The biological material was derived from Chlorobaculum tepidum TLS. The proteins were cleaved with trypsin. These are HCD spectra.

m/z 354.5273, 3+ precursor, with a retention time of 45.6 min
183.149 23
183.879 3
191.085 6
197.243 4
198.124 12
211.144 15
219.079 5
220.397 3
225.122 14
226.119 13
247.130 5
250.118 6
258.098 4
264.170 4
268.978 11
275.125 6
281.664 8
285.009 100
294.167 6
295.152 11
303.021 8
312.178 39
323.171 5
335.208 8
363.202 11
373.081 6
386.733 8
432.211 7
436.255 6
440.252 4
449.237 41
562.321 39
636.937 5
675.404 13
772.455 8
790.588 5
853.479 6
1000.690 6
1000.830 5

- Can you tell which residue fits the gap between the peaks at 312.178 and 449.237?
  For a gap of 137.059, the match is histidine (H), with residue mass 137.059.

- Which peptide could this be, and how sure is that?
  - M[Oxidation]AAPIIHHR, 0.99

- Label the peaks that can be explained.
  183.149 [internal PI-28], 191.085 [a2], 211.144 [internal PI], 219.079 [b2], 225.122 [y3^2], 226.119 [b3-64], 247.130 [internal HH-28], 275.125 [internal HH], 281.664 [y4^2], 294.167 [y2-18], 295.152 [y2-17], 312.178 [y2], 323.171 [b4-64], 386.733 [y6^2], 432.211 [y3-17], 436.255 [b5-64], 449.237 [y3], 562.321 [y4], 675.404 [y5], 772.455 [y6]

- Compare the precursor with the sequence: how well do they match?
  Since the calculated m/z is 354.5273, the error works out to 0.0 ppm.

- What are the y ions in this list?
  y2, y3, y4, y5 and y6.

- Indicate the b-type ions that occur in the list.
  b2.